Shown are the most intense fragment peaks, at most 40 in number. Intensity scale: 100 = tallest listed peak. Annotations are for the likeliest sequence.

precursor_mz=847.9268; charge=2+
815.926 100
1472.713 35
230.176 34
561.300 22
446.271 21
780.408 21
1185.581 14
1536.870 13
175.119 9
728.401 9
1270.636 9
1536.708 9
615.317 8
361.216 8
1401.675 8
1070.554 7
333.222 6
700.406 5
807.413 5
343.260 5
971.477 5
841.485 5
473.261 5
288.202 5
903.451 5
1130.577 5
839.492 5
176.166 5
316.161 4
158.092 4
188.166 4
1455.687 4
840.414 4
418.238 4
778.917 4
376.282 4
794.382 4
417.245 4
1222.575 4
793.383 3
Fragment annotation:
- 815.926: parent-64^2
- 561.300: y5
- 446.271: y4
- 1185.581: b9-64
- 175.119: y1
- 1270.636: y12-64
- 1070.554: b8-64
- 841.485: b6-64
- 903.451: y8
- 1130.577: y10
- 316.161: y3-17
- 158.092: y1-17
Sequence: [+229.1629]-MGM[+15.9949]NIINDDITGR
Est. probability: 95%
Modified residues: a TMT 6/10/11-plex tag on the N-terminus and oxidation on M3; Monoisotopic mass: 1693.8330 Da; Matched intensity: 47%; Cleavages seen: 5 of 12; Source protein: Protein/nucleic acid deglycase HchA (hchA, Q8XB78); Protein positions: 238-250

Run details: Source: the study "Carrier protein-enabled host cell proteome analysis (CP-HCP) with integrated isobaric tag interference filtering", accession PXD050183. Material from Escherichia coli was analysed. Sample details: strain: DH5-alpha; material: cell lysate digest; medium: LB broth. Proteins were proteolysed with trypsin. Fragmentation: HCD; instrument: Orbitrap Fusion.